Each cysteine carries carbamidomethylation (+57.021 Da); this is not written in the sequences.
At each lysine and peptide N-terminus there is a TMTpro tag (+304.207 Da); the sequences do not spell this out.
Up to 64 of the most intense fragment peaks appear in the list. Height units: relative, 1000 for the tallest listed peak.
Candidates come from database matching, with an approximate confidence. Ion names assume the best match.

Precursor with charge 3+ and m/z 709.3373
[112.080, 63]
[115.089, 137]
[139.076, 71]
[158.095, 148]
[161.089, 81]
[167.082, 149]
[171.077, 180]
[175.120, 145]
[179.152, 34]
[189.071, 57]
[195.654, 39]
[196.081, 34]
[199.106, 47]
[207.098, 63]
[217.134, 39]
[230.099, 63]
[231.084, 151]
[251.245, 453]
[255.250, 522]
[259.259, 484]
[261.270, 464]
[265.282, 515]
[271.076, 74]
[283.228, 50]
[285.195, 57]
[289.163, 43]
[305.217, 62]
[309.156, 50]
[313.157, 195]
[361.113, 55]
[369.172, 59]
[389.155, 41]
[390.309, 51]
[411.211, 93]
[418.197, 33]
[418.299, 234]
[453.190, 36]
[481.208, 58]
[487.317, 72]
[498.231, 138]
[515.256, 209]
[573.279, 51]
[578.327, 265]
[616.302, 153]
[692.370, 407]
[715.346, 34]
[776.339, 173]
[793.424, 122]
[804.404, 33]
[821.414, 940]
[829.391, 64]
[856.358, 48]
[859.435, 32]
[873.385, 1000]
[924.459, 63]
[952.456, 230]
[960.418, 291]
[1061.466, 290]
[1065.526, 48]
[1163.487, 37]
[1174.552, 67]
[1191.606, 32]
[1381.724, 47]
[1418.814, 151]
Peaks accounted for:
y(1) +R	175.120
y(2) +N	289.163
y(3) +E	418.197
y(4) +P	515.256
y(5) +T	616.302
y(6) +C	776.339
y(7) +P	873.385
y(8) +S	960.418
y(9) +T	1061.466
y(10) +L	1174.552
b(1) +I	418.299
b(2) +C	578.327
b(3) +N	692.370
b(4) +E	821.414
b(5) +M	952.456
b(6) +L	1065.526
y(1)-NH3	158.095
y(4)-NH3	498.231
y(7)-NH3	856.358
a(1)	390.309
a(5)	924.459
internal TP	199.106
What it could be: {"ICNEMLTSPCTPENR": "firm"}
Modifications: only the fixed ones
Formula: C80[13C]7H145N23[15N]2O30S3
Precursor error: -1.2 ppm
Backbone bonds with an ion: 14 of 14
Neutral mass: 2124.990 Da
Residues whose order the peaks leave open: none

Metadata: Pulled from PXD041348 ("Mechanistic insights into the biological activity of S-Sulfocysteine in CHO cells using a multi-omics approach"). The analysed material came from Cricetulus griseus. Sample details: run type: fraction series; strain: CHO-K1 GS; material: cells; extract: tryptic peptides, high pH reversed-phase fraction; fraction: fraction 2. The digesting enzyme was trypsin. Data acquired on timsTOF Pro.